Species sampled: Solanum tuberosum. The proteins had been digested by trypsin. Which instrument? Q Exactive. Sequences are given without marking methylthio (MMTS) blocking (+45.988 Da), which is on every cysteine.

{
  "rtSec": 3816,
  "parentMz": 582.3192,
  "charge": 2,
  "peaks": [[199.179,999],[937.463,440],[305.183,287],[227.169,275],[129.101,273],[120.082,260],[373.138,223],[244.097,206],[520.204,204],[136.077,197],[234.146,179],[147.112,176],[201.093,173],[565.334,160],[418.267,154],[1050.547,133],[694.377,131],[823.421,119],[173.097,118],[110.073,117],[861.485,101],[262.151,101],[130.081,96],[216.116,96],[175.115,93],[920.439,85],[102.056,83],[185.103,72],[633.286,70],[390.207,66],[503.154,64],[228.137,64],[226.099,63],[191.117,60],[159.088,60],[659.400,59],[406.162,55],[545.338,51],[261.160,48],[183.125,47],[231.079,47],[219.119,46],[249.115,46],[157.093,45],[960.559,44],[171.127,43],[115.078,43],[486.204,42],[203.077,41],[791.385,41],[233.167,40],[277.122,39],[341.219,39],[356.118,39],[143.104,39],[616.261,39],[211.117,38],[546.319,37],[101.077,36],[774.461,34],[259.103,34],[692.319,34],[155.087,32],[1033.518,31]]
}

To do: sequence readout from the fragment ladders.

For precursor m/z 582.3192 and charge 2+: neutral mass 1162.624 Da.

Take water plus a proton (19.018) as the start and read the y series from the C-terminus:
y1 147.112: +128.094 = K
y2 234.146: +87.034 = S
y3 305.183: +71.037 = A
y4 418.267: +113.084 = L/I
y5 565.334: +147.067 = F
y6 694.377: +129.043 = E
y7 823.421: +129.044 = E
y8 937.463: +114.042 = N
y9 1050.547: +113.084 = L/I
From the final y ion to the whole peptide (MH+): 113.08 = L/I

ILNEEFIASK, calculated mass 1162.623 Da, is the peptide that was matched. Note that the steps do not separate L from I.

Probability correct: 99%
Fragment assignments: imm. E = 102.06, imm. F = 120.08, y1-H2O = 129.10, y1 = 147.11, a2 = 199.18, internal FI-CO = 233.17, y2 = 234.15, internal FI = 261.16, y3 = 305.18, b3 = 341.22, internal NEE = 373.14, internal EEF = 406.16, y4 = 418.27, internal NEEF = 520.20, y5 = 565.33, y6 = 694.38, y7 = 823.42, y8-NH3 = 920.44, y8 = 937.46, y9-NH3 = 1033.52, y9 = 1050.55